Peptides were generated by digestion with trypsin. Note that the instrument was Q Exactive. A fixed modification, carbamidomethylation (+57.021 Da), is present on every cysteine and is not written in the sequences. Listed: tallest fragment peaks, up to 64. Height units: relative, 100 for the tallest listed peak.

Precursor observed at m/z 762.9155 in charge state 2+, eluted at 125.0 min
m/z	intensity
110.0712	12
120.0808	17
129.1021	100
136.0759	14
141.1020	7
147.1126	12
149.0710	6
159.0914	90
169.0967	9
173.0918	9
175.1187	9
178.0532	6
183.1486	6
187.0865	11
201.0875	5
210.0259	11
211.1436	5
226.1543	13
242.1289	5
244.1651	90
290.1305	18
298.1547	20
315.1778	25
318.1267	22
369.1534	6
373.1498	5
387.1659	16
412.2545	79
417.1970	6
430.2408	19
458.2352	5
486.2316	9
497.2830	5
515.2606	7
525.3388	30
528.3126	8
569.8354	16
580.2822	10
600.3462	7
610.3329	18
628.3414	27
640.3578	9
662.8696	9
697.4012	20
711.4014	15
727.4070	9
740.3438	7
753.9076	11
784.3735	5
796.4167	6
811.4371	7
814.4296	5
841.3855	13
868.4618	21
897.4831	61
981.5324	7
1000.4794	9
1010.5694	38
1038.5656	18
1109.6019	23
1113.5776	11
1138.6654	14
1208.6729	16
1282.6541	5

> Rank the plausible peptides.
1. EAWKIWADIPAPK, 99%

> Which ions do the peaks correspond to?
129.10 → y1-H2O
141.10 → internal-PA-CO
147.11 → y1
159.09 → imm(W)
169.10 → internal-PA
173.09 → a2
183.15 → internal-IP-CO
201.09 → b2
211.14 → internal-IP
226.15 → y2-H2O
244.17 → y2
369.15 → b3-H2O
373.15 → internal-WAD
387.17 → b3
412.25 → y4
486.23 → internal-IWAD
497.28 → y9-NH3++
515.26 → b4
525.34 → y5
569.84 → y10++
610.33 → b5-H2O
628.34 → b5
640.36 → y6
662.87 → y11++
711.40 → y7
753.91 → precursor-H2O++
796.42 → b6-H2O
814.43 → b6
897.48 → y8
1000.48 → b8
1010.57 → y9
1113.58 → b9
1138.67 → y10
Another precursor seems to contribute: WMVAGLGNPGLPGTR, 2+, precursor 763.40. Ions: y1 175.12, b2 318.13, b3 417.20, y4 430.24, y6 600.35, y7 697.40, y8 811.44, y9 868.46, y11 1038.57, y12 1109.60, y13 1208.67